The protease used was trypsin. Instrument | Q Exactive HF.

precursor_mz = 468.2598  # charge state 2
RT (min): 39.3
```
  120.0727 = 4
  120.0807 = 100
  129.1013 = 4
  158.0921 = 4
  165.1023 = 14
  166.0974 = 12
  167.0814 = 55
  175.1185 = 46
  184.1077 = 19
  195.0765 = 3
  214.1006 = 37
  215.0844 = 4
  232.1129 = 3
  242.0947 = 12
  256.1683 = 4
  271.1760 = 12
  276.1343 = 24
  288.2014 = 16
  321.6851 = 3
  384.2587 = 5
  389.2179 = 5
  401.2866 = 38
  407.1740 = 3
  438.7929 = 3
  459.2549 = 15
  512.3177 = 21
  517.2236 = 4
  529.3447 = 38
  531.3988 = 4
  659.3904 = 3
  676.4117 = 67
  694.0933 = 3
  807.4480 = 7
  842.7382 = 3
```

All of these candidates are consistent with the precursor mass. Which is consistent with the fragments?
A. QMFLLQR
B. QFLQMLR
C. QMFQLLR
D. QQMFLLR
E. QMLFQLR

C = QMFQLLR.

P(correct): 99%
Explained peaks: 175.1185 y1, 288.2014 y2, 401.2866 y3, 529.3447 y4, 676.4117 y5, 807.4480 y6, 407.1740 b3, 158.0921 y1-NH3, 271.1760 y2-NH3, 384.2587 y3-NH3, 512.3177 y4-NH3, 659.3904 y5-NH3, 242.0947 b2-H2O, 517.2236 b4-H2O, 232.1129 a2, 459.2549 prec-H2O²⁺, 276.1343 internal FQ, 389.2179 internal FQL, 120.0807 Imm-F